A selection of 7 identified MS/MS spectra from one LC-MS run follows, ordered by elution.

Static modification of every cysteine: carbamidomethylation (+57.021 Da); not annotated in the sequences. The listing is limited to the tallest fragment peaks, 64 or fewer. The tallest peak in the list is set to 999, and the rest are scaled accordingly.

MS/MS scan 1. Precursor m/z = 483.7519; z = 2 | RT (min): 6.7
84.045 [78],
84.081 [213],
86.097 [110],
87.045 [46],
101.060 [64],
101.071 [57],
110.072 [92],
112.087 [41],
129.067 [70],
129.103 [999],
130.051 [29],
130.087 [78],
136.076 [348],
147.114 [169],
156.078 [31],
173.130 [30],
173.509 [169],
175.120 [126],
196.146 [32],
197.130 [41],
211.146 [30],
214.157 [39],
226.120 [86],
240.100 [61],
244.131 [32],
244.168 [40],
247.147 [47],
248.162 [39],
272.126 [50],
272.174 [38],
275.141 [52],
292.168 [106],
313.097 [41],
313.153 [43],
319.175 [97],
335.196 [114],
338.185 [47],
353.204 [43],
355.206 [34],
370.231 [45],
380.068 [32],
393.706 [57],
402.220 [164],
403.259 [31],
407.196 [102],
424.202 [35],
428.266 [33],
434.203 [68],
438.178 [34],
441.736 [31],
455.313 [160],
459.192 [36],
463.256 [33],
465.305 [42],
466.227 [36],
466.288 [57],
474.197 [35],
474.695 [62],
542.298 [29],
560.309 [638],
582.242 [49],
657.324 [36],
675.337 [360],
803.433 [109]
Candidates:
* YKDPQSTK, probability 99%
Formula: C42H67N11O15
Share of listed intensity explained: 62%
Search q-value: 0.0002
Taxon: Saccharomyces cerevisiae
Ion assignments: {"84.05": "immonium Q-NH3", "84.08": "immonium K-NH3", "101.07": "immonium Q", "129.10": "y1-H2O+", "130.09": "y1-NH3+", "136.08": "immonium Y", "147.11": "y1+", "248.16": "y2+", "275.14": "b2-NH3+", "292.17": "b2+", "313.15": "PQS internal", "335.20": "y3+", "393.71": "y7-NH3++", "402.22": "y7++", "407.20": "b3+", "463.26": "y4+", "542.30": "y5-H2O+", "560.31": "y5+", "657.32": "y6-H2O+", "675.34": "y6+", "803.43": "y7+"}

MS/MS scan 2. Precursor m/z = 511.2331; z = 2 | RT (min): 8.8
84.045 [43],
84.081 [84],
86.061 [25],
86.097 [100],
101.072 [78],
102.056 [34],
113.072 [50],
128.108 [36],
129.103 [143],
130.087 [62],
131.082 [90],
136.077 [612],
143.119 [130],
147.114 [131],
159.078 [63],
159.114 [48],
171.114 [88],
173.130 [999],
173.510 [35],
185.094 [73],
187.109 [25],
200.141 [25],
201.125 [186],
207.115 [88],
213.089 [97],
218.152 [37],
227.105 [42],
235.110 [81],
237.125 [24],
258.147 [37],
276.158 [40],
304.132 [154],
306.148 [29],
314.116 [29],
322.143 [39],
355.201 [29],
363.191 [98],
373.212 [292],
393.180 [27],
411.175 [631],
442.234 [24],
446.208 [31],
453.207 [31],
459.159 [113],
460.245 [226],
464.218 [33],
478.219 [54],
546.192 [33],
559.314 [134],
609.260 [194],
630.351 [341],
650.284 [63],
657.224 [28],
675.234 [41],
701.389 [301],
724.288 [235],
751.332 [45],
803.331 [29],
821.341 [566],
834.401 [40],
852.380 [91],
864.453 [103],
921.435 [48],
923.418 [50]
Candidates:
* TVPDMDSEK, probability 99%
Formula: C41H68N10O18S
Share of listed intensity explained: 50%
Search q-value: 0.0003
Taxon: Saccharomyces cerevisiae
Ion assignments: {"84.05": "immonium E-H2O", "84.08": "immonium K-NH3", "102.06": "immonium E", "129.10": "y1-H2O+", "130.09": "y1-NH3+", "147.11": "y1+", "173.13": "a2+", "185.09": "PD-CO internal", "201.13": "b2+", "213.09": "PD internal", "258.15": "y2-H2O+", "276.16": "y2+", "363.19": "y3+", "411.18": "y7++", "459.16": "PDMD internal", "478.22": "y4+", "546.19": "PDMDS internal", "609.26": "y5+", "675.23": "PDMDSE internal", "724.29": "y6+", "803.33": "y7-H2O+", "821.34": "y7+"}
Another precursor seems to contribute: GTYAAVSPEK (2+, m/z 511.77): b2+ 159.08, b3+ 322.14, y3+ 373.21, b4+ 393.18, y4+ 460.25, b5+ 464.22, y5+ 559.31, y6+ 630.35, y7+ 701.39, y8+ 864.45

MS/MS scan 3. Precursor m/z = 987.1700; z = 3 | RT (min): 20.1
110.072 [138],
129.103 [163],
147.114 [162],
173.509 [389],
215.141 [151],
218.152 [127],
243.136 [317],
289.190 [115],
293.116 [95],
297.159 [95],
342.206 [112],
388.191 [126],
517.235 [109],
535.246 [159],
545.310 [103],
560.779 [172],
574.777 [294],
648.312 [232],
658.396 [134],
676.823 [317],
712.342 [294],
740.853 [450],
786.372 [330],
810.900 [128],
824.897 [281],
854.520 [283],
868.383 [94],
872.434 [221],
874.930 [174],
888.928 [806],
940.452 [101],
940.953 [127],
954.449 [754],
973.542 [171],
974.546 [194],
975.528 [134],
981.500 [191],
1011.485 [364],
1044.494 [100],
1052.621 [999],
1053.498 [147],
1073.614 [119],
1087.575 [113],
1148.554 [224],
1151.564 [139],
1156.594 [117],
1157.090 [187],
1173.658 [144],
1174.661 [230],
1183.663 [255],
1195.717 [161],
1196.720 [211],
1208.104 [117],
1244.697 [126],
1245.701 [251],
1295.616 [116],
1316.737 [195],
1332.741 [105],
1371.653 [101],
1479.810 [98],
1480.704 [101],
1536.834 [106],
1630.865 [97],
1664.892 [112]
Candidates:
* (+42.01)-SLEREEPQHFGAGPAQMPTPVLQQAAK, probability 99%
Formula: C129H203N37O41S
Share of listed intensity explained: 66%
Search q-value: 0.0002
Taxon: Saccharomyces cerevisiae
Ion assignments: {"110.07": "immonium H", "129.10": "y1-H2O+", "147.11": "y1+", "215.14": "a2+", "218.15": "y2+", "243.14": "b2+", "289.19": "y3+", "297.16": "PAQ internal", "545.31": "y5+", "574.78": "b9++", "648.31": "b10++", "658.40": "y6+", "676.82": "b11++", "712.34": "b12++", "740.85": "b13++", "786.37": "b6+", "824.90": "b15++", "854.52": "y8+", "888.93": "b16++", "954.45": "b17++", "981.50": "precursor-NH3+++", "1011.49": "b8+", "1044.49": "b19-H2O++", "1052.62": "y10+", "1053.50": "b19++", "1087.58": "y21++", "1148.55": "b9+", "1151.56": "b21++", "1183.66": "y11+", "1208.10": "b22++", "1295.62": "b10+", "1479.81": "y14+", "1480.70": "b13+", "1536.83": "y15+", "1664.89": "y17+"}

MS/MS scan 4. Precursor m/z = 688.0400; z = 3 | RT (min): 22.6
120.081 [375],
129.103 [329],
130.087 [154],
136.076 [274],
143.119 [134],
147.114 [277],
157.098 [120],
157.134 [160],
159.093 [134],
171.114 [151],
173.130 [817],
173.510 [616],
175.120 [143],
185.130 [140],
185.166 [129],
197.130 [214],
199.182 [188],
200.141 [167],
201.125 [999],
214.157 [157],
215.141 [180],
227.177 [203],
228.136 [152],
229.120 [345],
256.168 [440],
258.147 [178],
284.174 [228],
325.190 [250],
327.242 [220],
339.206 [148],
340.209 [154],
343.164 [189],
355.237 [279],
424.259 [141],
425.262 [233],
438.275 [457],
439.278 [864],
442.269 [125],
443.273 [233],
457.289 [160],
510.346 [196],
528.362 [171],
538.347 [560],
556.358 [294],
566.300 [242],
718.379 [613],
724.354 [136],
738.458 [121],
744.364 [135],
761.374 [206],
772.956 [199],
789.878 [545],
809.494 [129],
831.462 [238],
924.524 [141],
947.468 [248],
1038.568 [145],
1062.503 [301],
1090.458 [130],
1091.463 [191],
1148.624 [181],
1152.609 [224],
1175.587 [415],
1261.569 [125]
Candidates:
* QLLNDLNVNNDAEVLIHK, probability 90%
Formula: C89H148N26O30
Share of listed intensity explained: 17%
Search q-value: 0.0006
Taxon: Saccharomyces cerevisiae
Ion assignments: {"129.10": "y1-H2O+", "130.09": "y1-NH3+", "147.11": "y1+", "214.16": "a2+", "284.17": "y2+", "327.24": "a3+", "355.24": "b3+", "510.35": "y4+", "566.30": "b5-H2O+", "738.46": "y6+", "809.49": "y7+", "924.52": "y8+", "1038.57": "y9+", "1152.61": "y10+"}

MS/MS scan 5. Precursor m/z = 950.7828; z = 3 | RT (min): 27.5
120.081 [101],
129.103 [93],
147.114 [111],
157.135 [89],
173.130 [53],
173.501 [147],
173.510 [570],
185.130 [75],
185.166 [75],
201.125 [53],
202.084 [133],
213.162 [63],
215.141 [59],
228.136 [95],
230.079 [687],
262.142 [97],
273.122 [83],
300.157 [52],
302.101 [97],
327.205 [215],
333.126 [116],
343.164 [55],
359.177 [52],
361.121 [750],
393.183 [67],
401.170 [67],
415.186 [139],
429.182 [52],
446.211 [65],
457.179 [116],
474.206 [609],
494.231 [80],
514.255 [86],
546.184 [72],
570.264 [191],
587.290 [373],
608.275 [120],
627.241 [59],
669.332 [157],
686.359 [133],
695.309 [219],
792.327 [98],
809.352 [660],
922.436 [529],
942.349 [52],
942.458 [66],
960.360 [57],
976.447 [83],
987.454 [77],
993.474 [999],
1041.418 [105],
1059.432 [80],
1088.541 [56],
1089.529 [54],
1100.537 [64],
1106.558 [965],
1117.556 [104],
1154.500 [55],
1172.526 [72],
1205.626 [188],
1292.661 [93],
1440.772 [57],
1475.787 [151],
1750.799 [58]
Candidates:
* DNMLLVDDAINDDNSVIAINSNTMDK, probability 99%
Formula: C116H192N32O47S2
Share of listed intensity explained: 79%
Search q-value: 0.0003
Taxon: Saccharomyces cerevisiae
Ion assignments: {"129.10": "y1-H2O+", "147.11": "y1+", "157.14": "AI-CO internal", "185.13": "AI internal", "185.17": "LV-CO internal", "202.08": "a2+", "213.16": "LV internal", "228.14": "IN internal", "230.08": "b2+", "262.14": "y2+", "300.16": "DAI internal", "302.10": "DDA internal", "333.13": "a3+", "343.16": "IND internal", "359.18": "NML internal", "361.12": "b3+", "393.18": "y3+", "401.17": "VDDA internal", "415.19": "DDAI internal", "446.21": "a4+", "457.18": "b4-NH3+", "474.21": "b4+", "494.23": "y4+", "570.26": "b5-NH3+", "587.29": "b5+", "608.28": "y5+", "669.33": "b6-NH3+", "686.36": "b6+", "695.31": "y6+", "792.33": "y7-NH3+", "809.35": "y7+", "922.44": "y8+", "976.45": "y9-NH3+", "987.45": "b9+", "993.47": "y9+", "1088.54": "y10-H2O+", "1089.53": "y10-NH3+", "1100.54": "b10+", "1106.56": "y10+", "1205.63": "y11+", "1292.66": "y12+", "1750.80": "y16+"}

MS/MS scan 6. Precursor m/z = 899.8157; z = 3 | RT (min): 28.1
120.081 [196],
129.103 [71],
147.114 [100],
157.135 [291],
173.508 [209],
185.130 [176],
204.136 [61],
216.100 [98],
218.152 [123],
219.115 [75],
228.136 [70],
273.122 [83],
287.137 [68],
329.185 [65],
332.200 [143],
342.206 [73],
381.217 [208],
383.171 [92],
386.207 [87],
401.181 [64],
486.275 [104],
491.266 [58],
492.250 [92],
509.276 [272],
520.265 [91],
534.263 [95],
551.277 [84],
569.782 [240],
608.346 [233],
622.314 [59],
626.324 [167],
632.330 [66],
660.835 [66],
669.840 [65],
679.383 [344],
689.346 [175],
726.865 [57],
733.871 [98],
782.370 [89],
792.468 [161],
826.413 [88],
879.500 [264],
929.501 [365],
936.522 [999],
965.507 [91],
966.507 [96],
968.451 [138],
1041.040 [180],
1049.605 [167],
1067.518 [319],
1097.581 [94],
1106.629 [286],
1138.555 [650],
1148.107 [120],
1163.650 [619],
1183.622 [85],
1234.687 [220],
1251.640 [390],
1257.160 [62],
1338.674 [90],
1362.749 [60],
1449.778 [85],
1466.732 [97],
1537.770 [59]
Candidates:
* SANLRAGHWAAISGAAGGLGSLAVQYAK, probability 99%
Formula: C119H189N37O35
Share of listed intensity explained: 51%
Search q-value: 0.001
Taxon: Saccharomyces cerevisiae
Ion assignments: {"129.10": "y1-H2O+", "147.11": "y1+", "157.14": "AI-CO internal", "185.13": "AI internal", "216.10": "SGA internal", "218.15": "y2+", "228.14": "NL internal", "273.12": "b3+", "287.14": "SGAA internal", "329.19": "AISG internal", "381.22": "y3+", "386.21": "b4+", "491.27": "y4-H2O+", "492.25": "y4-NH3+", "509.28": "y4+", "608.35": "y5+", "679.38": "y6+", "792.47": "y7+", "879.50": "y8+", "936.52": "y9+", "1049.61": "y10+", "1106.63": "y11+", "1148.11": "y24-NH3++", "1163.65": "y12+", "1234.69": "y13+", "1362.75": "y15+", "1449.78": "y16+"}

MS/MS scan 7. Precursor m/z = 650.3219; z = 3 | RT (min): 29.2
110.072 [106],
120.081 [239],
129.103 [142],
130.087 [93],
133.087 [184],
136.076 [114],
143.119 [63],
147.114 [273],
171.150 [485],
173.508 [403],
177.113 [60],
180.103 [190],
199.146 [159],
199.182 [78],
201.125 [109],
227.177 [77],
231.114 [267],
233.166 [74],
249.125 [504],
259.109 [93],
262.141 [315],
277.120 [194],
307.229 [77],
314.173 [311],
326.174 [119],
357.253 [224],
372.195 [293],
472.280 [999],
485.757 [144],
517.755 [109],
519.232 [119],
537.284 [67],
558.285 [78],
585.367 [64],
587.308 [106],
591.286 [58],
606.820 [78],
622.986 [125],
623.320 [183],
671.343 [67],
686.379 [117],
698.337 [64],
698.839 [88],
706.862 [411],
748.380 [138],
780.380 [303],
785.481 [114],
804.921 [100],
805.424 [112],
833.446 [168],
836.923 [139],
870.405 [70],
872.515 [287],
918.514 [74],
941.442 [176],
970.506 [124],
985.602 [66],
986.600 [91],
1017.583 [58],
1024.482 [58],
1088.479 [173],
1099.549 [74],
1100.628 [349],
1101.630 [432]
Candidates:
* EFLM(+15.99)AEIEHFVDPLDK, probability 99%
Formula: C89H133N19O28S
Share of listed intensity explained: 53%
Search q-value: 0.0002
Taxon: Saccharomyces cerevisiae
Ion assignments: {"110.07": "immonium H", "120.08": "immonium F", "129.10": "y1-H2O+", "130.09": "y1-NH3+", "147.11": "y1+", "249.13": "a2+", "259.11": "b2-H2O+", "262.14": "y2+", "277.12": "b2+", "314.17": "AEI internal", "326.17": "DPL internal", "372.20": "b3-H2O+", "472.28": "y4+", "485.76": "y8++", "519.23": "b4-H2O+", "558.29": "y14+++", "587.31": "y5+", "606.82": "y10++", "671.34": "y11++", "686.38": "y6+", "706.86": "y12++", "748.38": "y13-CH4SO++", "780.38": "y13++", "804.92": "y14-CH4SO++", "805.42": "y14-CH4SO++ iso1", "833.45": "y7+", "836.92": "y14++", "970.51": "y8+", "1099.55": "y9+"}

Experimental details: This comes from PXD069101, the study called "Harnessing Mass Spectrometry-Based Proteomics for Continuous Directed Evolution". The origin of the sample is Saccharomyces cerevisiae. Yeast OrthoRep populations carrying the Arabidopsis methionine synthases AtMS1 or AtMS2 were continuously evolved under rising selenomethionine in methionine-free medium. Label-free untargeted proteomics compared evolved with unevolved (starter) populations of each enzyme to assess target enzyme abundance and host methionine metabolic adaptation. Recorded for this sample: method: nano C18 LC, Orbitrap Fusion DDA, label-free. The proteins were cleaved with trypsin. Fragmentation method: HCD.